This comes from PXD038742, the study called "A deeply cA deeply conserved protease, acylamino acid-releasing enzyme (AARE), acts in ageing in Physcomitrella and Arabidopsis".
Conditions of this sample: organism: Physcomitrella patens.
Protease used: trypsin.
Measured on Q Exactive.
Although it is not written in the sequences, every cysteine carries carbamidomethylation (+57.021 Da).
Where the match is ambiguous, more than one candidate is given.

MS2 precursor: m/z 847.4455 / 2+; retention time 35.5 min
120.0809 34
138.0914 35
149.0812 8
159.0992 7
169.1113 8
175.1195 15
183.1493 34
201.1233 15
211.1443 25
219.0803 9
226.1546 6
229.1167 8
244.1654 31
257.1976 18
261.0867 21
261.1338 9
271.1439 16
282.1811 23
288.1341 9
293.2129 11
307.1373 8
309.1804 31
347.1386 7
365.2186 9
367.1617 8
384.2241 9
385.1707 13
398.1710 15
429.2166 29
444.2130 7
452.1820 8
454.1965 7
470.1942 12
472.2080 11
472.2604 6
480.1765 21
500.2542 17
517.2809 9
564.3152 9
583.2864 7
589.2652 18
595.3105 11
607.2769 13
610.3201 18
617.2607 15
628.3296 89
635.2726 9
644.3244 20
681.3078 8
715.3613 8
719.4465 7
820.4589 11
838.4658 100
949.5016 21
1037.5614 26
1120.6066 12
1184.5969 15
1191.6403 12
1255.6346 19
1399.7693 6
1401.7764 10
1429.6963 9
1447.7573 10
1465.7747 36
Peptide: EVPLAM(+15.99)AQPIPEGTPK
Confidence: 0.90
Runners-up: n/a
Modified residues: oxidation on M6
Monoisotopic mass: 1692.8757 Da
Error: +0.5 ppm
Matched intensity: 49%
Cleavages seen: 7 of 15
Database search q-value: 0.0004
Residues the ladder does not order: E1-V2, P3-L4, A7-Q8, P9-I10, P11-T14, P15-K16
Fragment assignments: 244.1654 [y(2)]; 628.3296 [y(6)]; 838.4658 [y(8)]; 1037.5614 [y(10)]; 1184.5969 [y(11)]; 1255.6346 [y(12)]; 1465.7747 [y(14)]; 229.1167 [b(2)]; 226.1546 [y(2)-18]; 384.2241 [y(4)-18]; 610.3201 [y(6)-18]; 820.4589 [y(8)-18]; 949.5016 [y(9)-17]; 1191.6403 [y(12)-64]; 1401.7764 [y(14)-64]; 1447.7573 [y(14)-18]; 201.1233 [a(2)]; 282.1811 [int(PLA)]; 347.1386 [int(M(+15.99)AQ)]; 385.1707 [int(PEGT)]; 429.2166 [int(PLAM(+15.99))]; 500.2542 [int(PLAM(+15.99)A)]; 595.3105 [int(PIPEGT)]